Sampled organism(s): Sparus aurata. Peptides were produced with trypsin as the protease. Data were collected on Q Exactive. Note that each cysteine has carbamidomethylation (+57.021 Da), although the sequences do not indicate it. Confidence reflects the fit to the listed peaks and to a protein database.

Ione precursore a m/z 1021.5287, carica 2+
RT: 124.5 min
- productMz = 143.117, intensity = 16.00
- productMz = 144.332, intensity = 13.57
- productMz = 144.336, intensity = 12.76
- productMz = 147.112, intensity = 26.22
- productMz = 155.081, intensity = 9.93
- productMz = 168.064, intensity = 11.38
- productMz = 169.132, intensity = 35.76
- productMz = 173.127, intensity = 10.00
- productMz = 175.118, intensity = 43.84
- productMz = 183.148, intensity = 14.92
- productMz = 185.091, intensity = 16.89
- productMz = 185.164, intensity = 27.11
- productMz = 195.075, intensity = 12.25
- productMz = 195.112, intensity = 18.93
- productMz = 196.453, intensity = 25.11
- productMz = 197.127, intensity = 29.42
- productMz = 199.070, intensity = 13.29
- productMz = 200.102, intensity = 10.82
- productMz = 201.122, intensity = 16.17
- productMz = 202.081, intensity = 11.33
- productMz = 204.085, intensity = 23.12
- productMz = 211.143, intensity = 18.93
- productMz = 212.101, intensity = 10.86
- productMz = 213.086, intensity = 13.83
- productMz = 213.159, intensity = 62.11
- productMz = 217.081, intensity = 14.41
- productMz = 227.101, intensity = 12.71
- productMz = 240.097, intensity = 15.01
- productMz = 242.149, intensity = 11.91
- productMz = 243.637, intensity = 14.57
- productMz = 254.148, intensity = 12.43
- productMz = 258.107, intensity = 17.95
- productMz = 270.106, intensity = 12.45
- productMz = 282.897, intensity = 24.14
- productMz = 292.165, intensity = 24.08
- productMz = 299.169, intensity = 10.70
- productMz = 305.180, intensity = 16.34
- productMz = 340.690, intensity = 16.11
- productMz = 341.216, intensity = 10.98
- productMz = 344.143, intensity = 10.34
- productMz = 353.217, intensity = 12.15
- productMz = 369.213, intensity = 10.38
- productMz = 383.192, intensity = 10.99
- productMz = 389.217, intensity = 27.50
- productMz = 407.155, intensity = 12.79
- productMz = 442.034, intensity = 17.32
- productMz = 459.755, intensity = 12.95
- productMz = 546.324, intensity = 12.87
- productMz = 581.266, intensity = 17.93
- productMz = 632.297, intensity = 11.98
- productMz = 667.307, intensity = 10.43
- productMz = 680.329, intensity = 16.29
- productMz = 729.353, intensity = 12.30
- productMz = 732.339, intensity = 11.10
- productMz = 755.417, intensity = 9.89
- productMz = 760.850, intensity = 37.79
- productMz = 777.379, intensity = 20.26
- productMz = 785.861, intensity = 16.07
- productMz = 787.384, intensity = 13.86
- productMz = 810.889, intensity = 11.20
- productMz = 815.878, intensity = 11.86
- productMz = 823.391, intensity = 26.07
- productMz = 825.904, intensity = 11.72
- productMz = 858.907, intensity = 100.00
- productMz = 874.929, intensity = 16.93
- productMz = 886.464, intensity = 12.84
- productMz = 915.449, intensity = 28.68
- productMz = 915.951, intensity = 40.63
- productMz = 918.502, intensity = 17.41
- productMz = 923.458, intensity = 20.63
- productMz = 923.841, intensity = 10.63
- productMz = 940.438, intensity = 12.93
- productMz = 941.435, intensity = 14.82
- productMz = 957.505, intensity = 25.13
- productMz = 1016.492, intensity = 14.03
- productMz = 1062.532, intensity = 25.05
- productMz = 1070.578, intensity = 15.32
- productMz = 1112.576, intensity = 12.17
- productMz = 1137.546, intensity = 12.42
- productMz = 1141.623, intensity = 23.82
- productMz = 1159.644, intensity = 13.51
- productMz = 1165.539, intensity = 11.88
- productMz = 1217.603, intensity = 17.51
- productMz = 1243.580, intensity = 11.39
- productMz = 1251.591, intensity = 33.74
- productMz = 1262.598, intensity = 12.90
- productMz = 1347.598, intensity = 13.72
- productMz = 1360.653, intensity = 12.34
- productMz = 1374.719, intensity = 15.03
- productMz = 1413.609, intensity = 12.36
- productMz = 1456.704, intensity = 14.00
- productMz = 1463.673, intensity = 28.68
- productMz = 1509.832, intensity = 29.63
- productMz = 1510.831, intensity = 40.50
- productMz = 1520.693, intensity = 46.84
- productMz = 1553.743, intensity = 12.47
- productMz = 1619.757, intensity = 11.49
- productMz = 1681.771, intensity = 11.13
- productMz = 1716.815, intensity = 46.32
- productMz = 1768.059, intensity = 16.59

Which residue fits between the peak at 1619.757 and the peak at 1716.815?
That is a gap of 97.058, so it matches proline (P) (residue mass 97.053).

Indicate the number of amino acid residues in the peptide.
Residue count: 19.

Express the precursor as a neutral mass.
2041.043 Da, where the mass equals 2 times (m/z − 1.00728).

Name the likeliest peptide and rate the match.
LVLPVGPDGGSQVLEQYDR
Match confidence: very strong

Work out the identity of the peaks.
175.118  y1
185.164  a2
202.081  internal GGS
213.159  b2
254.148  internal PVG
270.106  internal GPD
341.216  internal QVL
407.155  internal QYD
581.266  y4
732.339  y13^2
760.850  y14^2
823.391  y6
858.907  y16^2
915.449  y17^2
915.951  y17^2+i
1137.546  y9
1251.591  y11
1463.673  y13
1520.693  y14
1619.757  y15
1716.815  y16

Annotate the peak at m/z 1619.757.
m/z 1619.757 corresponds to y15, i.e. the last 15 residues (VGPDGGSQVLEQYDR), charge 1+.

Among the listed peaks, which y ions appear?
y1, y4, y6, y9, y11, y13, y14, y15, y16 and y17.